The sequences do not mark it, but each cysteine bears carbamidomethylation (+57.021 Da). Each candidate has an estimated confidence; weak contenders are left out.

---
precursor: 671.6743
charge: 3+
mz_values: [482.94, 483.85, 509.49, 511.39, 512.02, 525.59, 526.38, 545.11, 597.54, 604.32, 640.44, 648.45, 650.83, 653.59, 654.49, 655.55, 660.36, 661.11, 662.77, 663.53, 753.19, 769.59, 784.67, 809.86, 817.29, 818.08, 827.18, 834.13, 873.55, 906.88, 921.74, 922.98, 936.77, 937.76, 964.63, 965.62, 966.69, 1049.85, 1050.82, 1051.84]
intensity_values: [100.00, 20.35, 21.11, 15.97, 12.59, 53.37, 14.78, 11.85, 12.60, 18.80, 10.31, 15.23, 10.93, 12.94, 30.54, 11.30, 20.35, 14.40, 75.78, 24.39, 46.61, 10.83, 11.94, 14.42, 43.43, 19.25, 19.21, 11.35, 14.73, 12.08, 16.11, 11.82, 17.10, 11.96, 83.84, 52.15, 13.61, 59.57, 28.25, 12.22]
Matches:
* KAPVLPTNDLPEDFDWR | 70%
Measured neutral mass: 2012.001 Da
Fragment ions: y7²⁺ (482.94), b5 (509.49), b10²⁺ (525.59), y12²⁺ (753.19), b14²⁺ (769.59), y13²⁺ (809.86), b15²⁺ (827.18), b9 (936.77), b9 iso1 (937.76), y7 (964.63), y7 iso1 (965.62), b10 (1049.85), b10 iso1 (1050.82)

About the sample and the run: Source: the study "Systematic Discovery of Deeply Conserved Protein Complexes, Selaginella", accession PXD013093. Biological source: Selaginella moellendorffii. Experimental condition: run type: fraction series; material: green tissue; extract: native protein extract, size exclusion chromatography; fraction: SEC fraction 30. Protein digestion was performed with trypsin. These spectra were measured on Orbitrap Fusion Lumos. Expect fragment mass errors of up to 0.5 m/z.